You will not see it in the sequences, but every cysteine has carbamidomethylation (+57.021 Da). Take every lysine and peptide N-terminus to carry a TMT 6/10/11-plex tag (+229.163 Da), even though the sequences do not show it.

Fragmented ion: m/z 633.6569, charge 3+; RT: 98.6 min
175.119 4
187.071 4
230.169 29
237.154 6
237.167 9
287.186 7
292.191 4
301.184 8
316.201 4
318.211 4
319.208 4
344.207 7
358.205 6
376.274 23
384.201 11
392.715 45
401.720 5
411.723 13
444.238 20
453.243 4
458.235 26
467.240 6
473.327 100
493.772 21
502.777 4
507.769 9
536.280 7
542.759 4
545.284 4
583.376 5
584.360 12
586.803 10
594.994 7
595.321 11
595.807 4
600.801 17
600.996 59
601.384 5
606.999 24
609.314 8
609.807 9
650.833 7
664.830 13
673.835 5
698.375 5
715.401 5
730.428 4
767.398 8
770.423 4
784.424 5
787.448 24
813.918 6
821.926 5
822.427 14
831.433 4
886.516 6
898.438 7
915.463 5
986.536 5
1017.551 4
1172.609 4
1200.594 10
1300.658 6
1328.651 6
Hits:
* SRQNS(+79.97)MVGEQPK (99%)
Modifications: phosphorylation on S5
Formula: C70[13C]8H134N21[15N]2O27PS
Mass error: +0.1 ppm
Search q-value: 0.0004
Source protein: Uncharacterized protein (CHLRE_10g450450v5, A0A2K3DB52)
Position in protein: 312-323
Taxon: Chlamydomonas reinhardtii
Stretches of unproven order: S1-R2
Fragment ions:
* 187.071 = int(GE)
* 230.169 = whole tag
* 237.154 = b2^2+
* 237.167 = y2^2+
* 301.184 = b3^2+
* 358.205 = b4^2+
* 376.274 = y1
* 392.715 = b5-H3PO4^2+
* 458.235 = b6-H3PO4^2+
* 473.327 = y2
* 507.769 = b7-H3PO4^2+
* 536.280 = b8-H3PO4^2+
* 583.376 = y3-H2O
* 584.360 = y3-NH3
* 600.801 = b9-H3PO4^2+
* 600.996 = precursor-H3PO4^3+
* 601.384 = y3
* 664.830 = b10-H3PO4^2+
* 698.375 = b4-NH3
* 715.401 = b4
* 730.428 = y4
* 770.423 = y5-NH3
* 784.424 = b5-H3PO4
* 787.448 = y5
* 886.516 = y6
* 915.463 = b6-H3PO4
* 1017.551 = y7
* 1200.594 = b9-H3PO4
* 1328.651 = b10-H3PO4

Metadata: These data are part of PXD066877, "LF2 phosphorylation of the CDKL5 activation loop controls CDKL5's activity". The sample is from Chlamydomonas reinhardtii. The sample: method: TMT 6-plex, Q Exactive Plus. The proteins were cleaved with trypsin. The spectra were recorded with HCD fragmentation.